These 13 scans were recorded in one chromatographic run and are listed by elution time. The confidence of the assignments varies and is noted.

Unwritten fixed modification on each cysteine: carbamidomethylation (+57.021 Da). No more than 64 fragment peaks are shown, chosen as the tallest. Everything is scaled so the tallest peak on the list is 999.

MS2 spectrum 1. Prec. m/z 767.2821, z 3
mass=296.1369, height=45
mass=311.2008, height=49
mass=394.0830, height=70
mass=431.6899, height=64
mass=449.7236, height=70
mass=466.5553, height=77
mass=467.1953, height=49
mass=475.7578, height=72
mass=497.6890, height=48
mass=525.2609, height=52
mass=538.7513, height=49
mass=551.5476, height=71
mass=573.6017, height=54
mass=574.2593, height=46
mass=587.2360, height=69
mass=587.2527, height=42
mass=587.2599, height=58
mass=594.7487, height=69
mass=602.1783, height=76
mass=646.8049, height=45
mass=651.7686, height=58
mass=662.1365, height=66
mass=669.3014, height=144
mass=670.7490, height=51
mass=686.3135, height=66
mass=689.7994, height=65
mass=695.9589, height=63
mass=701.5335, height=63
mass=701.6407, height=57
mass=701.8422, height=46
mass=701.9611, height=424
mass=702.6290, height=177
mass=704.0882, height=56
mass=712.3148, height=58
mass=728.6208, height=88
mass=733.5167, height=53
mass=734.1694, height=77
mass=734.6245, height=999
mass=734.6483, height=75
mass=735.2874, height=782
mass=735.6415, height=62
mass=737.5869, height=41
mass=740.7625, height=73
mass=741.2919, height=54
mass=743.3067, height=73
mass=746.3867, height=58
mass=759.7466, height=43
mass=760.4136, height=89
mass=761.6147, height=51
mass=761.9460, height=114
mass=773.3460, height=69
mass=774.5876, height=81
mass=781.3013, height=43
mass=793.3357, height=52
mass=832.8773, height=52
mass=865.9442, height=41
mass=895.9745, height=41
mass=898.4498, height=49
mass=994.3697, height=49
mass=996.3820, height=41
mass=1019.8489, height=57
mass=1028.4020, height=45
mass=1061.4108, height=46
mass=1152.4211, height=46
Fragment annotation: 686.3135 = y6, 773.3460 = y7, 587.2527 = y11 2+, 670.7490 = y12 2+, 793.3357 = b6, 1019.8489 = b17 2+, 431.6899 = b7-H3PO4 2+, 734.6245 = precursor-H3PO4 3+, 761.6147 = precursor-NH3 3+, 296.1369 = internal GHT, 761.9460 = precursor-NH3 3+ M+1
Best match: RRPESS(+79.97)S(+79.97)S(+79.97)PESSSGHTEDK
Estimated confidence: doubtful, 20%
Next best: RRPES(+79.97)SS(+79.97)S(+79.97)PESSSGHTEDK (doubtful, 20%); something unlisted (tentative, 60%)

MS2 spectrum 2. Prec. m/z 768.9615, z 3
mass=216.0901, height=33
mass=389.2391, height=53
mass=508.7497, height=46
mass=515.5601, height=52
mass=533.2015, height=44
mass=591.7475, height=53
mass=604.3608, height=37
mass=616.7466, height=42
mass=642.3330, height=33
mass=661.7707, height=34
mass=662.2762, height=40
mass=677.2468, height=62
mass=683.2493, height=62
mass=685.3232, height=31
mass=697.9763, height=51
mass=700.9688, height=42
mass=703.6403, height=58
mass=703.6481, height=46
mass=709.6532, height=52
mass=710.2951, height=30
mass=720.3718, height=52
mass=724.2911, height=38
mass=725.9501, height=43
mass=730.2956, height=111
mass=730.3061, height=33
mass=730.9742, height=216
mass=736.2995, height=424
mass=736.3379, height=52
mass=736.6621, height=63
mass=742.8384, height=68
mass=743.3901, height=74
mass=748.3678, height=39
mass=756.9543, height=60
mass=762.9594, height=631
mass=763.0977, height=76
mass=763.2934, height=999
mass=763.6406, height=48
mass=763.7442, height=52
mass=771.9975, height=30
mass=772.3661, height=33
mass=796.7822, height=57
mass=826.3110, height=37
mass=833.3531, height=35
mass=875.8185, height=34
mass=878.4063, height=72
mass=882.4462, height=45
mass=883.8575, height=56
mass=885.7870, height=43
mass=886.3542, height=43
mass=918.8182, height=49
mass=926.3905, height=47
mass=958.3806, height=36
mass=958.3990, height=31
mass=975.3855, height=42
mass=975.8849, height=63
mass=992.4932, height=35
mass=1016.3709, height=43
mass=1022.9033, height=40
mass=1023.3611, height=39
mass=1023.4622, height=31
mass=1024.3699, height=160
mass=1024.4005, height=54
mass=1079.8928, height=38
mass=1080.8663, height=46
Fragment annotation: none
Best match: not identified

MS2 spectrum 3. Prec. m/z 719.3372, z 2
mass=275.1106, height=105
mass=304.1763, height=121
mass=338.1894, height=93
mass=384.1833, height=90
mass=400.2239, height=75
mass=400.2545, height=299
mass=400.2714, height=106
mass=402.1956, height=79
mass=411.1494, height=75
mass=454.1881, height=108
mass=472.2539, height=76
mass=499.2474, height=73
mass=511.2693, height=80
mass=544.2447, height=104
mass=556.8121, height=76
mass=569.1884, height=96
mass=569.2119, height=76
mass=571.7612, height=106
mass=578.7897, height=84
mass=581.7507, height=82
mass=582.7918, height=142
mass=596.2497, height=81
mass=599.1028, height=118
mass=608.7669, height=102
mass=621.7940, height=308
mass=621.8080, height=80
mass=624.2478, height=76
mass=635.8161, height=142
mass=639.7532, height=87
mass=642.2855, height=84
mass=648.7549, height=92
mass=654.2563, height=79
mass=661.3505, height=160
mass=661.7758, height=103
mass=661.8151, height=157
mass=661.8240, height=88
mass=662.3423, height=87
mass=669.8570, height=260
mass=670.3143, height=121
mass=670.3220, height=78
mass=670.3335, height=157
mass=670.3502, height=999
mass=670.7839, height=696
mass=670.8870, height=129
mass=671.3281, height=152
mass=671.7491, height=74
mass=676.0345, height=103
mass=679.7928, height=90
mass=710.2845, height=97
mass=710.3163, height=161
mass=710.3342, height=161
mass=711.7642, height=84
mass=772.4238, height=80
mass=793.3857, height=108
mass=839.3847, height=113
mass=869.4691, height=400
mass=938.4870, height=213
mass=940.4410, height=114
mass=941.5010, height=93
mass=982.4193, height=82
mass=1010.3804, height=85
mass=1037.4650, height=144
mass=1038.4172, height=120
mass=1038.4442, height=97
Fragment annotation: 400.2545 = y4, 772.4238 = y8, 869.4691 = y9, 661.8240 = y13 2+, 569.1884 = b5, 1038.4172 = b10, 938.4870 = y10-H2O, 384.1833 = b4-H3PO4, 839.3847 = b9-H3PO4, 940.4410 = b10-H3PO4, 608.7669 = b12-H2O 2+, 670.3502 = precursor-H3PO4 2+, 710.3342 = precursor-H2O 2+
Best match: N(+0.98)GT(+79.97)KSPEAATPVGK
Estimated confidence: leaning, 70%
Next best: something unlisted (doubtful, 30%)

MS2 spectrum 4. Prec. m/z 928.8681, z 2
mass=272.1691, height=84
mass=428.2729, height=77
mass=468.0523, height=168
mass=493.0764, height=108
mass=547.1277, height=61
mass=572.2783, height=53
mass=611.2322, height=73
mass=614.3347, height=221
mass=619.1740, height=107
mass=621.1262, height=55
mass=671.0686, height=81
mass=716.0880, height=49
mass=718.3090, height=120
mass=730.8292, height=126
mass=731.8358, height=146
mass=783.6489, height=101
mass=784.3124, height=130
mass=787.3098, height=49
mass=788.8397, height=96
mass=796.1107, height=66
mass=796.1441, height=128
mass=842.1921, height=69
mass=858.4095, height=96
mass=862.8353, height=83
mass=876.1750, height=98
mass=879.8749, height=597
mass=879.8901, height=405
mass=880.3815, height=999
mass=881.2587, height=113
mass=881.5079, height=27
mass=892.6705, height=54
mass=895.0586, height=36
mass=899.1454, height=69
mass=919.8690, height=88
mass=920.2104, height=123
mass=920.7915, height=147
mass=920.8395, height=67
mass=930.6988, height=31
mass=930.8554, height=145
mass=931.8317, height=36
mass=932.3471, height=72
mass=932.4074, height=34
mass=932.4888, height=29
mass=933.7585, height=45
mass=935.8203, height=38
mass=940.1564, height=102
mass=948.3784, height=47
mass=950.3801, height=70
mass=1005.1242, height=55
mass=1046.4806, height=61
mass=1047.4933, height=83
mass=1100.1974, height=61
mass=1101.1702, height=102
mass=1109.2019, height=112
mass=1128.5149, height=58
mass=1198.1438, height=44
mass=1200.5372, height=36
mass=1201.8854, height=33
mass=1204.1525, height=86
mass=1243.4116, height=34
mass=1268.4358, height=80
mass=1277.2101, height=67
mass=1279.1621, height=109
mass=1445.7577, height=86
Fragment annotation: 272.1691 = y2, 428.2729 = y3, 614.3347 = y5, 858.4095 = y7, 1046.4806 = y9, 730.8292 = y14 2+, 1243.4116 = b13, 1128.5149 = y10-NH3, 862.8353 = y16-H2O 2+, 879.8749 = precursor-H3PO4 2+, 919.8690 = precursor-H2O 2+, 880.3815 = precursor-H3PO4 2+ M+1
Best match: GGS(+79.97)N(+0.98)GGSNVGMEDGERPR
Estimated confidence: leaning, 70%
Next best: something unlisted (doubtful, 30%)

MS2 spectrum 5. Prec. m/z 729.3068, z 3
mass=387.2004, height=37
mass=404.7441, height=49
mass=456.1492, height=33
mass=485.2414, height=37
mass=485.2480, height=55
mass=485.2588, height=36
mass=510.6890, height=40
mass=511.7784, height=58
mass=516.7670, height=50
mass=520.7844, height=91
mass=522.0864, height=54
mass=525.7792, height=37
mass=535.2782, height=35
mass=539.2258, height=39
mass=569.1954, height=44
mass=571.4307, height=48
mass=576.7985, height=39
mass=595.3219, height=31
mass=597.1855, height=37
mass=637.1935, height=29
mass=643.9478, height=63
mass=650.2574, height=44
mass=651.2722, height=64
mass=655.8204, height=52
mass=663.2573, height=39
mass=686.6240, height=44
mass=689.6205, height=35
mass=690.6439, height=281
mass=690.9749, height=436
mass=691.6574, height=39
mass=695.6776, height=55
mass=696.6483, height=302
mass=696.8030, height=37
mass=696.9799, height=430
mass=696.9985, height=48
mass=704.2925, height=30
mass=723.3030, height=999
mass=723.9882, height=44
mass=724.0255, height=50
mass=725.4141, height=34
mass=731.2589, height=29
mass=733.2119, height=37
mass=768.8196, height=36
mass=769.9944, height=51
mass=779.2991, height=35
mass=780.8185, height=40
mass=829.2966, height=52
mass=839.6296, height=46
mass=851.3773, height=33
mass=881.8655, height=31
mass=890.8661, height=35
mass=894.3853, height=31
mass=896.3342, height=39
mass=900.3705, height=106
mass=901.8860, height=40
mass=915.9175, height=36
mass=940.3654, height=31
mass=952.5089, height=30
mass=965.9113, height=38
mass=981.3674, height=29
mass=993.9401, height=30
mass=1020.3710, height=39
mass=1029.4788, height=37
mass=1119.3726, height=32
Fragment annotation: 650.2574 = y6, 779.2991 = y7, 731.2589 = y13 2+, 900.3705 = y16 2+, 725.4141 = b6, 485.2480 = b8 2+, 704.2925 = b12 2+, 768.8196 = b13 2+, 890.8661 = b15 2+, 1020.3710 = y10-H3PO4, 510.6890 = y10-H3PO4 2+, 851.3773 = y16-H3PO4 2+, 525.7792 = b9-H2O 2+, 881.8655 = b15-H2O 2+, 696.6483 = precursor-H3PO4 3+, 723.3030 = precursor-H2O 3+, 696.9799 = precursor-H3PO4 3+ M+1
Best match: EEKPKIEDVGS(+79.97)DEEDDSGK
Estimated confidence: leaning, 65%
Next best: something unlisted (doubtful, 35%)

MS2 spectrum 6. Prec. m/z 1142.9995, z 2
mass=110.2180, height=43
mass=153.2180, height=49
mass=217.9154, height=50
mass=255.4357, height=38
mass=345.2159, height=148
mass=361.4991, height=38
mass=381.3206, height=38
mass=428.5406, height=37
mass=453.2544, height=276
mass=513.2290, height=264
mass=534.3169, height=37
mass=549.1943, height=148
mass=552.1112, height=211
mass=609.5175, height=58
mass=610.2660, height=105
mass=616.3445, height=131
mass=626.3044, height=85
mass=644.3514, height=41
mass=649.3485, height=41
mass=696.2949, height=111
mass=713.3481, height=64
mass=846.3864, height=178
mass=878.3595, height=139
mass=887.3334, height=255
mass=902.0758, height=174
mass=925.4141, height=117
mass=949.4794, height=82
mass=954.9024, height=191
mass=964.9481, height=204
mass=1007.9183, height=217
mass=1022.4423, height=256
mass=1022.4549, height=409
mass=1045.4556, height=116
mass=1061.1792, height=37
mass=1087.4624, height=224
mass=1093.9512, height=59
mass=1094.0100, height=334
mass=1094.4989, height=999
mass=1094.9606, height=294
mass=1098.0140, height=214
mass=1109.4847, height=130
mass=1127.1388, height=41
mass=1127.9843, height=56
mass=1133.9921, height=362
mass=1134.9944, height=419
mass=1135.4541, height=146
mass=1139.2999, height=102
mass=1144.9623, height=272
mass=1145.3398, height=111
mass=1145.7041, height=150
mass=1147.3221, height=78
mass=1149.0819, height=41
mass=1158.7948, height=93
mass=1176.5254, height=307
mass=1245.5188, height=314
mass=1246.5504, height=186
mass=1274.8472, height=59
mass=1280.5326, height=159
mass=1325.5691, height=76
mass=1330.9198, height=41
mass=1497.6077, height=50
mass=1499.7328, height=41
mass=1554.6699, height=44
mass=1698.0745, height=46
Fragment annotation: 345.2159 = y3, 696.2949 = y6, 925.4141 = y9, 1022.4549 = y10, 1109.4847 = y11, 1325.5691 = y13, 846.3864 = b9, 954.9024 = y20-H2O 2+, 626.3044 = b7-H2O, 713.3481 = b8-H2O, 1245.5188 = b14-H2O, 1094.0100 = precursor-H3PO4 2+, 1133.9921 = precursor-H2O 2+
Best match: LASSPSTSDGGTDSPGTASPS(+79.97)PTK
Estimated confidence: tentative, 60%
Next best: LASSPSTSDGGTDSPGTAS(+79.97)PSPTK (doubtful, 25%)

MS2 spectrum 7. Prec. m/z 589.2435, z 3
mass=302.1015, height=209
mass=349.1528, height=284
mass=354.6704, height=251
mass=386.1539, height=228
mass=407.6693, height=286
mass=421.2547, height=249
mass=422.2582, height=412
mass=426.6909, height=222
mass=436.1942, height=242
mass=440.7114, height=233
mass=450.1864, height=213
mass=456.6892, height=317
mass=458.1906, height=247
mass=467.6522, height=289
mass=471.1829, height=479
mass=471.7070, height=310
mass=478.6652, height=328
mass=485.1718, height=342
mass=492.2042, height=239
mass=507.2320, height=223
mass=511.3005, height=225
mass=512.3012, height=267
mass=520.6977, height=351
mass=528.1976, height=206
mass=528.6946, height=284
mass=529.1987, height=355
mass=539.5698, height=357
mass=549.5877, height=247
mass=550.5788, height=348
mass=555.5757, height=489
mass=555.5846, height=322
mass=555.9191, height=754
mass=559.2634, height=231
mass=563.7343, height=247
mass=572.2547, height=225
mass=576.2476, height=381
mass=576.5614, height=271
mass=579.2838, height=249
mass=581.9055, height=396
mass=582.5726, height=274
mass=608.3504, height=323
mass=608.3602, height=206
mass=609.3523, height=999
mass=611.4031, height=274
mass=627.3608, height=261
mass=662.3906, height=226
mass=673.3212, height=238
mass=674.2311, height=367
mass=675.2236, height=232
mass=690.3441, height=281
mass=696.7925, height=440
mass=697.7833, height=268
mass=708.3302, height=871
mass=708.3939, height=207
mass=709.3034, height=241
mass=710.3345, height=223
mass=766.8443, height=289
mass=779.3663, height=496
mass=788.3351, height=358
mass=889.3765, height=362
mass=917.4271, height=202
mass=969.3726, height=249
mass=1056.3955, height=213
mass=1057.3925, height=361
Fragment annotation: none
Best match: unidentified

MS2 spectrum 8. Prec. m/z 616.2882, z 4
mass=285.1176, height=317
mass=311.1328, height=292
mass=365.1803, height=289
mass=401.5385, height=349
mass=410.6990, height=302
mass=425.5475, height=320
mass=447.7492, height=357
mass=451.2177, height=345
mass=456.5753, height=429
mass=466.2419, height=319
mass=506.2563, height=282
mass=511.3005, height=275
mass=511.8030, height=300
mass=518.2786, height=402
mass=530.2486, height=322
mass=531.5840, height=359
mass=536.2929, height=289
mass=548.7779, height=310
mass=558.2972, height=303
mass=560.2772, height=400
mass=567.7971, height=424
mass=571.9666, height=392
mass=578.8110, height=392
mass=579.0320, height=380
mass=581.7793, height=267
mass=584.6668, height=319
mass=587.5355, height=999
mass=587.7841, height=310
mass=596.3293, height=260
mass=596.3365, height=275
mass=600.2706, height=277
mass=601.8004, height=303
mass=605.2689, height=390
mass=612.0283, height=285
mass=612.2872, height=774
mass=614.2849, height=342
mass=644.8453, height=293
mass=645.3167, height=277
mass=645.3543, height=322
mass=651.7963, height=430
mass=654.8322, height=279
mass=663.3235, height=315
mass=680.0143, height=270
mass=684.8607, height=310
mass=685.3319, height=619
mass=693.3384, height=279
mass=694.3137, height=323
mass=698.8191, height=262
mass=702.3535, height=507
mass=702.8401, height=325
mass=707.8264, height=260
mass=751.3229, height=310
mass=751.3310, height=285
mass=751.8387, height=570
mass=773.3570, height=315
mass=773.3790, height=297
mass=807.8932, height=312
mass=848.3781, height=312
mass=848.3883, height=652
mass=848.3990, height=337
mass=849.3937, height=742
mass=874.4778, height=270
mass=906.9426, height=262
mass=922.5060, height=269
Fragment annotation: 560.2772 = y9 2+, 694.3137 = y11 2+, 751.3310 = y12 2+, 773.3570 = y19 3+, 848.3883 = b8, 581.7793 = b11 2+, 511.3005 = y9-H3PO4 2+, 601.8004 = y10-H3PO4 2+, 645.3167 = y11-H3PO4 2+, 702.3535 = y12-H3PO4 2+, 848.3990 = y14-H2O 2+, 612.0283 = precursor-NH3 4+, 511.8030 = y9-H3PO4 2+ M+1
Best match: SGTT(+79.97)PKPVINST(+79.97)PGRT(+79.97)PLRDK
Estimated confidence: tentative, 45%
Next best: S(+79.97)GTTPKPVINST(+79.97)PGRT(+79.97)PLRDK (doubtful, 15%); SGT(+79.97)TPKPVINST(+79.97)PGRT(+79.97)PLRDK (doubtful, 10%); something unlisted (doubtful, 30%)

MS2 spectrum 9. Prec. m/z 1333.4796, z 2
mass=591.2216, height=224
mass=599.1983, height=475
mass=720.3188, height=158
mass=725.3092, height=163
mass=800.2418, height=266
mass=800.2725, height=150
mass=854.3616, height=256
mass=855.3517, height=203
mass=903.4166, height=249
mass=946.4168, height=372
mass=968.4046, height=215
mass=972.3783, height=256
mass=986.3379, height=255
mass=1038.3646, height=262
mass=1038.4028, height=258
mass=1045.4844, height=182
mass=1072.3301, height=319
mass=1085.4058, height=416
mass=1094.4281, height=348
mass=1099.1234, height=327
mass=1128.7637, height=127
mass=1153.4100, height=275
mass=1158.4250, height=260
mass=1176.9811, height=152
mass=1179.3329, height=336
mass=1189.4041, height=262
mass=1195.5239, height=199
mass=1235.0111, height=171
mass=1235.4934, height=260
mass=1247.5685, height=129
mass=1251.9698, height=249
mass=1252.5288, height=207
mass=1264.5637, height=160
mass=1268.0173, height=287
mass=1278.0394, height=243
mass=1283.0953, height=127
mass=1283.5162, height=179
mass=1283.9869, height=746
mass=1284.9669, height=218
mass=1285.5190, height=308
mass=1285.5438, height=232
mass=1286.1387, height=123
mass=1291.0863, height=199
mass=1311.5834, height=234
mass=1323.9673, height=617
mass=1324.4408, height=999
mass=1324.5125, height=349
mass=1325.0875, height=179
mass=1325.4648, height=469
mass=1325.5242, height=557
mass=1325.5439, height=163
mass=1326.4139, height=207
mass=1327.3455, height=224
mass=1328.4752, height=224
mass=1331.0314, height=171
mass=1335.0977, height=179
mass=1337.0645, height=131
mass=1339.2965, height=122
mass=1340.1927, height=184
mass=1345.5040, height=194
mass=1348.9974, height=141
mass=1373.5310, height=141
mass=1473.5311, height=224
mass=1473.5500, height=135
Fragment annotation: 720.3188 = y6, 946.4168 = y8, 1045.4844 = y9, 1311.5834 = y11, 1038.3646 = y17 2+, 1072.3301 = b9, 1283.9869 = precursor-H3PO4 2+, 1323.9673 = precursor-H2O 2+, 1324.4408 = precursor-NH3 2+
Best match: CQTAEADS(+79.97)ES(+79.97)DHEVPEPESEMK with an M+1 precursor
Estimated confidence: tentative, 50%
Next best: CQT(+79.97)AEADSES(+79.97)DHEVPEPESEMK with an M+1 precursor (doubtful, 5%); something unlisted (tentative, 45%)

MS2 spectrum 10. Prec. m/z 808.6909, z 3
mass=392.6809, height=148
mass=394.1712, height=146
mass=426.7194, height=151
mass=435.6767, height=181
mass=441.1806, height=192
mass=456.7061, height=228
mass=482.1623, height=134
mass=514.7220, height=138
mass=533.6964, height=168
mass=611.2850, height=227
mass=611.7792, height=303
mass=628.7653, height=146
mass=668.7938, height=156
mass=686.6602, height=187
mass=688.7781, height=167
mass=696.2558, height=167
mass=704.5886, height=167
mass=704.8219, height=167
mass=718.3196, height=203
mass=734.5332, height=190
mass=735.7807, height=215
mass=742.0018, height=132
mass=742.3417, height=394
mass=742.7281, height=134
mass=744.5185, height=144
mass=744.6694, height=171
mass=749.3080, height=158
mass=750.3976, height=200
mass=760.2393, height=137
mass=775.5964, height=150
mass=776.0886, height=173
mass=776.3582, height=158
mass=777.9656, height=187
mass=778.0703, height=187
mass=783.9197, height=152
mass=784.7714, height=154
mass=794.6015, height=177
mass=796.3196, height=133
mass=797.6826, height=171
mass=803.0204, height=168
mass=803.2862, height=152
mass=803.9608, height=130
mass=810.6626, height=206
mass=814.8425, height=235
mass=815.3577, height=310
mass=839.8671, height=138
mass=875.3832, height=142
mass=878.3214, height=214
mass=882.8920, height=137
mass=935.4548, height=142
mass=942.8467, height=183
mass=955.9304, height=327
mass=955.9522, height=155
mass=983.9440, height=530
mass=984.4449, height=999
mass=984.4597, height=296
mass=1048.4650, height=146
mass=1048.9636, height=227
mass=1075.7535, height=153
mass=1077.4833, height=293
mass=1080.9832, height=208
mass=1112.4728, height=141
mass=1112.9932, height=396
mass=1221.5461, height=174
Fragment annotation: 392.6809 = y7 2+, 456.7061 = y8 2+, 1221.5461 = y11, 611.2850 = y11 2+, 668.7938 = y12 2+, 814.8425 = y14 2+, 983.9440 = y18 2+, 1048.4650 = y19 2+, 718.3196 = y20 3+, 1112.4728 = y21 2+, 803.0204 = precursor-NH3 3+, 984.4449 = y18 2+ M+1, 1048.9636 = y19 2+ M+1
Best match: EAAGEGPALYEDPPDQKTS(+79.97)PSGK
Estimated confidence: tentative, 40%
Next best: EAAGEGPALYEDPPDQKT(+79.97)SPSGK (doubtful, 5%); something unlisted (tentative, 55%)

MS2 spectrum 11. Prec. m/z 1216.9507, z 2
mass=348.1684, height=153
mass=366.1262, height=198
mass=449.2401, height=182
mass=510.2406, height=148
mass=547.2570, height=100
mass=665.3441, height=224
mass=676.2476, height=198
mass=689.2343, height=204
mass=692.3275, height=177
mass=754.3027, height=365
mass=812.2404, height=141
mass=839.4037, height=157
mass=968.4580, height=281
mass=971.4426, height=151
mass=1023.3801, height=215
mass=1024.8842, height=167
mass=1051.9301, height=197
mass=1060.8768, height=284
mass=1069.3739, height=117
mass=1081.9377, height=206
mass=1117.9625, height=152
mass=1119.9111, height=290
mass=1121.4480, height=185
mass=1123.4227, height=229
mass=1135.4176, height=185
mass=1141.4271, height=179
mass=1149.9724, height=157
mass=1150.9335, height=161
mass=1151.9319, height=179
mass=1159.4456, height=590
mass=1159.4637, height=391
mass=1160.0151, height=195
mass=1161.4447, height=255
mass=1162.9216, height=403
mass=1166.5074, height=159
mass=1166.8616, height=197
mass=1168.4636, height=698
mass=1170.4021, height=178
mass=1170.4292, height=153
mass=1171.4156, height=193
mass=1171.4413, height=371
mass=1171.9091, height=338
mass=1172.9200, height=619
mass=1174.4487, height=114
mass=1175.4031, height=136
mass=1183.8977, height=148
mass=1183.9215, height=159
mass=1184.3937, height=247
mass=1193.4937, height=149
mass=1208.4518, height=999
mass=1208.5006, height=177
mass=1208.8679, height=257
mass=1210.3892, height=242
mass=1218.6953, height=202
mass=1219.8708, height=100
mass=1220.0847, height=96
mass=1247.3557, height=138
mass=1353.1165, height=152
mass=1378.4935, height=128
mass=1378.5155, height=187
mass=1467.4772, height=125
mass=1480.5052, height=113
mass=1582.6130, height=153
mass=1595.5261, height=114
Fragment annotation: 510.2406 = y4, 754.3027 = y6, 1170.4292 = y10, 692.3275 = b6, 839.4037 = b7, 1378.5155 = b11, 1141.4271 = b19-H2O 2+, 1208.4518 = precursor-NH3 2+
Best match: VVDYSQFQES(+79.97)DDADEDYGRD
Estimated confidence: tentative, 55%
Next best: something unlisted (tentative, 45%)

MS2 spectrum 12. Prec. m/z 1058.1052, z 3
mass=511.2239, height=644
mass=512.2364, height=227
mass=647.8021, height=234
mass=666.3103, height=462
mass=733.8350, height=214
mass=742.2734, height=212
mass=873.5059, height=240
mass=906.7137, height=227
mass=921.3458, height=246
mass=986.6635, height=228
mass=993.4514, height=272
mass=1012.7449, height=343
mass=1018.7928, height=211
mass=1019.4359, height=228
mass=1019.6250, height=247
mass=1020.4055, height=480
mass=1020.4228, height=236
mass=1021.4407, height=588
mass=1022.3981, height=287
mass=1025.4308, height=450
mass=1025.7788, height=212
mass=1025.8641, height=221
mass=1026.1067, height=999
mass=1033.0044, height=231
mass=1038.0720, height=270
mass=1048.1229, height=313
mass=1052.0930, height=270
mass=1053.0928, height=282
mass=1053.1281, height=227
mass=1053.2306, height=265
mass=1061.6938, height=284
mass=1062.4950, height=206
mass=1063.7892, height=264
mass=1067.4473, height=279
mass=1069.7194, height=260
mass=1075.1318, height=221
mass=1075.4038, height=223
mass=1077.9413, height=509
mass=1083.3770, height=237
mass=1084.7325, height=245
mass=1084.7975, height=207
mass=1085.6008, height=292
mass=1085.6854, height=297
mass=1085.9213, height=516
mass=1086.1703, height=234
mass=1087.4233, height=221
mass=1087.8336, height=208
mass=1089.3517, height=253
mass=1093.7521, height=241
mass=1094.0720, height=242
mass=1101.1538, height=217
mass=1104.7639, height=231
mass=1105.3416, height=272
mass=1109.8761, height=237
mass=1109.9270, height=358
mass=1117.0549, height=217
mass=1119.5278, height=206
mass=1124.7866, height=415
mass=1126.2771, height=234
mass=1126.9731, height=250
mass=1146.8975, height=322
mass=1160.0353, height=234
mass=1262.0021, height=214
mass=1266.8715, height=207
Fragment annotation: none
Best match: unknown

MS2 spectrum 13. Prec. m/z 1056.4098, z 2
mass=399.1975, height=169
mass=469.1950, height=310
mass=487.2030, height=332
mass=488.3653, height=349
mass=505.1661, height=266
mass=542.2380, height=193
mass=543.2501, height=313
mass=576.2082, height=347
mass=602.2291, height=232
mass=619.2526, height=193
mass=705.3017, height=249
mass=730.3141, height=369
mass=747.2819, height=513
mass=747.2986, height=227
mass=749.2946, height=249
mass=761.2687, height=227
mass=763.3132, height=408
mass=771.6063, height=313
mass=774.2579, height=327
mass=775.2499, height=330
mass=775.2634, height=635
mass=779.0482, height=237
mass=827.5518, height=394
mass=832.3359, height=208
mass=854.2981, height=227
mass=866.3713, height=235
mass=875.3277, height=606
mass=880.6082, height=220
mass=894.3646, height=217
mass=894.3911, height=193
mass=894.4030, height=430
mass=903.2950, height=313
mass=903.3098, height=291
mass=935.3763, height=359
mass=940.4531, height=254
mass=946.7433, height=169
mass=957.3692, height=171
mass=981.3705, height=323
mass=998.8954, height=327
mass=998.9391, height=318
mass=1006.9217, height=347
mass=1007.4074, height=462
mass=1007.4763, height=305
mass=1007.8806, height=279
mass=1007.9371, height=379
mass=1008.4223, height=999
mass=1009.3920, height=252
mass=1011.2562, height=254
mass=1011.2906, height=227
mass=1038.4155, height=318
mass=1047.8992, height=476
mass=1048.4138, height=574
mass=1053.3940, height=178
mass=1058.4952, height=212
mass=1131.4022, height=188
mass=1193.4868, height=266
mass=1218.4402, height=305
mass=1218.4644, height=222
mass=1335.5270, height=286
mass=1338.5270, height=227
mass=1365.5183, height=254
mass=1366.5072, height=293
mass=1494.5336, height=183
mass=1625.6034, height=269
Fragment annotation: 774.2579 = y6, 903.2950 = y7, 1131.4022 = y9, 1218.4402 = y10, 1365.5183 = y11, 1494.5336 = y12, 1625.6034 = y13, 487.2030 = b4, 747.2819 = b6, 894.3646 = b7, 981.3705 = b8, 1338.5270 = b11, 469.1950 = b4-H2O, 1007.4074 = precursor-H3PO4 2+, 1047.8992 = precursor-NH3 2+
Best match: EDELMEFSDLESDS(+79.97)EEK
Estimated confidence: doubtful, 25%
Next best: EDELMEFSDLES(+79.97)DSEEK (doubtful, 25%); something unlisted (tentative, 50%)

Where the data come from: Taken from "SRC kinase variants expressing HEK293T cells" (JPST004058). Sampled organism(s): Homo sapiens. Conditions of this sample: strain: HEK293T; material: cell lysate; extract: TiO2 phosphopeptide enrichment; genotype: GFP only (control). Enzyme: trypsin.